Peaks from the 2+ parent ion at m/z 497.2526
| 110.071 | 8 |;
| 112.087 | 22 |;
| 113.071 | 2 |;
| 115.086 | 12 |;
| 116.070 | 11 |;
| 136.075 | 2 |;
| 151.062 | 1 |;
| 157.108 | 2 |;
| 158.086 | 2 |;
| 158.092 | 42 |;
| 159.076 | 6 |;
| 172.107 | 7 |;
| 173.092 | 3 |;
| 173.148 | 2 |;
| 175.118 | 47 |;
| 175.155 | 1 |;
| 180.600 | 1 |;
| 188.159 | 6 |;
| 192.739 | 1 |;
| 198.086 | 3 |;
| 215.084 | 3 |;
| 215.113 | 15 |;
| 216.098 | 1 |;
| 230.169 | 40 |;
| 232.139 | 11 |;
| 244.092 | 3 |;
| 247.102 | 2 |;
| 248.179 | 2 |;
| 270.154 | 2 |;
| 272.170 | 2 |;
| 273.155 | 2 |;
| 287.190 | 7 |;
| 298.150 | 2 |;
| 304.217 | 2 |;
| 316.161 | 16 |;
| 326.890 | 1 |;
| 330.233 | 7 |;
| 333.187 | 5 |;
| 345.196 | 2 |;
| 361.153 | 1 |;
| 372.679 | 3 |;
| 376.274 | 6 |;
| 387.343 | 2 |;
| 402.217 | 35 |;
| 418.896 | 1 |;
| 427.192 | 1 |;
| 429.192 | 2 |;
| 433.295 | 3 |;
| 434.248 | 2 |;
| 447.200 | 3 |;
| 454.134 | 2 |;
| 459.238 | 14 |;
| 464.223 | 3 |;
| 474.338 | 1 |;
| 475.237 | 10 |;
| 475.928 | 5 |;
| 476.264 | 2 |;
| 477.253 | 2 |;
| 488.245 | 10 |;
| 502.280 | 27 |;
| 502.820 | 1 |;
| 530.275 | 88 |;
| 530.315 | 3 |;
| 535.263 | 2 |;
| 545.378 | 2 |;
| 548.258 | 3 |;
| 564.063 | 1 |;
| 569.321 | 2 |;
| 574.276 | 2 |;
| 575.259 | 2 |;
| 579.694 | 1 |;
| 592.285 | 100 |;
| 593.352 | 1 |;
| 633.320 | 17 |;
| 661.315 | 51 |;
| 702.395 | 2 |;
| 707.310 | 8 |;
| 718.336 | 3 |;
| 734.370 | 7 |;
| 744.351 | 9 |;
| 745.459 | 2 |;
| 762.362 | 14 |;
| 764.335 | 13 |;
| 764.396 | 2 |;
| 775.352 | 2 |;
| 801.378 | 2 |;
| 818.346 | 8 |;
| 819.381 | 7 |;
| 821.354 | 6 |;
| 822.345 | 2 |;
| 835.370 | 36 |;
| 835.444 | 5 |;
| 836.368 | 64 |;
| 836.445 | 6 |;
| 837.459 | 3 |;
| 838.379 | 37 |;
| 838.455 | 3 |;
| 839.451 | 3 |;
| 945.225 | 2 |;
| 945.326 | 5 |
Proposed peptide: (tmt)-GDGAMTGR
How sure: 99%
PTMs: a TMT 6/10/11-plex tag on the N-terminus
Bond coverage: 7 of 7
Protein match: cGMP-dependent protein kinase (CL-PK2, Q9FXQ0)
Location: 8-15
Protein's organism: Chlamydomonas reinhardtii
Precursor neutral mass: 992.491 Da
Residues the ladder does not order: none
Ions assigned: 112.09 Imm-R-NH3, 157.11 y1-H2O, 158.09 y1-NH3, 159.08 int(TG), 175.12 y1, 215.11 y2-NH3, 230.17 tag ion, 232.14 y2, 244.09 int(DGA), 287.19 b1, 316.16 y3-NH3, 333.19 y3, 361.15 int(GAMT), 402.22 b2, 447.20 y4-NH3, 459.24 b3, 464.22 y4, 488.25 prec-H2O(2+), 502.28 a4, 530.28 b4, 535.26 y5, 574.28 y6-H2O, 575.26 y6-NH3, 592.29 y6, 633.32 a5, 661.32 b5, 707.31 y7, 734.37 a6, 744.35 b6-H2O, 762.36 b6, 801.38 b7-H2O, 819.38 b7

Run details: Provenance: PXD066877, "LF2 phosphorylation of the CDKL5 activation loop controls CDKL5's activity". The biological material was derived from Chlamydomonas reinhardtii. Conditions of this sample: method: TMT 6-plex, Q Exactive Plus. Peptides were produced with trypsin as the protease. Fragmentation type: HCD.